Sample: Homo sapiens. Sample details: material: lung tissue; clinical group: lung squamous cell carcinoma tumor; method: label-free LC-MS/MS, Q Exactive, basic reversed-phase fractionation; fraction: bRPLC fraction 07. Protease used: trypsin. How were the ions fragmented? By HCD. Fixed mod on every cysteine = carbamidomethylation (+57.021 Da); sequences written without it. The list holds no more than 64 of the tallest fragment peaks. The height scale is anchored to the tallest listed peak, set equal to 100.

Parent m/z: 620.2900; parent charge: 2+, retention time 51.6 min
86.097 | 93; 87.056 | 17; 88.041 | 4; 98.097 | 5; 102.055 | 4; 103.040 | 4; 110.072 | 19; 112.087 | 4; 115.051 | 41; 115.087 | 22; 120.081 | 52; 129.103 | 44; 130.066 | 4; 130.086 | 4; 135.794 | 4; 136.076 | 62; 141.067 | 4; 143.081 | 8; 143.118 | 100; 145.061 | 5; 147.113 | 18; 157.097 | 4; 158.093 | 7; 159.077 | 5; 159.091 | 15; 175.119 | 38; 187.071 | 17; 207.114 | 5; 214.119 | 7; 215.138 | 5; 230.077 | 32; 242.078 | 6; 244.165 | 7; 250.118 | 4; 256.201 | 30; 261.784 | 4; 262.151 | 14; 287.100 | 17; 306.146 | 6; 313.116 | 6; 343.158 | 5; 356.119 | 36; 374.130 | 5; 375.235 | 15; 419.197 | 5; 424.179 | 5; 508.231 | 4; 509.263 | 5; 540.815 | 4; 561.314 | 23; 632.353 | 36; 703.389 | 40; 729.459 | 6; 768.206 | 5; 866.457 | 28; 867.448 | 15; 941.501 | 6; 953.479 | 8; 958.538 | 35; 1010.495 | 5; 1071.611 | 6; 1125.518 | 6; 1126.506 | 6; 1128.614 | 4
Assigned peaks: 175.12 y1 +R | 262.15 y2 +S | 375.24 y3 +L | 561.31 y4 +W | 632.35 y5 +A | 703.39 y6 +A | 866.46 y7 +Y | 953.48 y8 +S | 1010.50 y9 +G | 1125.52 y10 +D | 115.05 b1 +(+43.01)-A | 230.08 b2 +D | 287.10 b3 +G | 374.13 b4 +S | 158.09 y1-NH3 | 356.12 b4-H2O | 87.06 a1 | 115.09 internal-AA-CO | 143.08 internal-AA | 145.06 internal-GS | 306.15 internal-YAA | 86.10 L/I immonium | 88.04 D immonium | 112.09 R-NH3 immonium | 136.08 Y immonium | 159.09 W immonium
Best hit: (+43.01)-ADGSYAAWLSR
P(correct): 0.99
Alternatives: none found
Elemental formula: C54H78N16O18; Error: -2.1 ppm; Matched intensity: 55%; Neutral mass: 1238.565 Da; Order not shown by the fragments: none